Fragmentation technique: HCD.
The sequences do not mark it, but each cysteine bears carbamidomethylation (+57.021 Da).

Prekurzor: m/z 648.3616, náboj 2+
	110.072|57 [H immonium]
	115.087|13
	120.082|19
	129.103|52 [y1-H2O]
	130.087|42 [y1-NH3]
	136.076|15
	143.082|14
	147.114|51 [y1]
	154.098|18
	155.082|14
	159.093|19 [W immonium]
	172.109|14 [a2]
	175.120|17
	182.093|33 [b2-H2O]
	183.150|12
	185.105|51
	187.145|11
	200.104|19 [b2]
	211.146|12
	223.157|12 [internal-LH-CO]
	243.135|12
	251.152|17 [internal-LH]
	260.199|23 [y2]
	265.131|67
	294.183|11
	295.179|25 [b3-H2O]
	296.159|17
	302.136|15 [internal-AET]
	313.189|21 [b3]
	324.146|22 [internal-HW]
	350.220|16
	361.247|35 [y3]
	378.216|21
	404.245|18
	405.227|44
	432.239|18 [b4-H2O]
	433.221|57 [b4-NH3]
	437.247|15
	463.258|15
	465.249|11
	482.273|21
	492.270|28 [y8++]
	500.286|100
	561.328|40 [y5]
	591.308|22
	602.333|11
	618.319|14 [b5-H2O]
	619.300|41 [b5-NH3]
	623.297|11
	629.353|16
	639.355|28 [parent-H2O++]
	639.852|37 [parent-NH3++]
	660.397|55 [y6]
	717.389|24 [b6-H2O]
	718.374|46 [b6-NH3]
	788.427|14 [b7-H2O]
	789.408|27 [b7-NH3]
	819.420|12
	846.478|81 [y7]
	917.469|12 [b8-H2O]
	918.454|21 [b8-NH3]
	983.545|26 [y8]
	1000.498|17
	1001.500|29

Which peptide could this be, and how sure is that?
QALHWVAETLK [0.99]

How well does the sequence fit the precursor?
With a calculated m/z of 648.3590, the error comes to +4.1 ppm.

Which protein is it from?
Glutathione hydrolase 7 (GGT7, Q9UJ14), residues 403 to 413.

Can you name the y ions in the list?
y1, y2, y3, y5, y6, y7 and y8.

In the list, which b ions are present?
b2 and b3.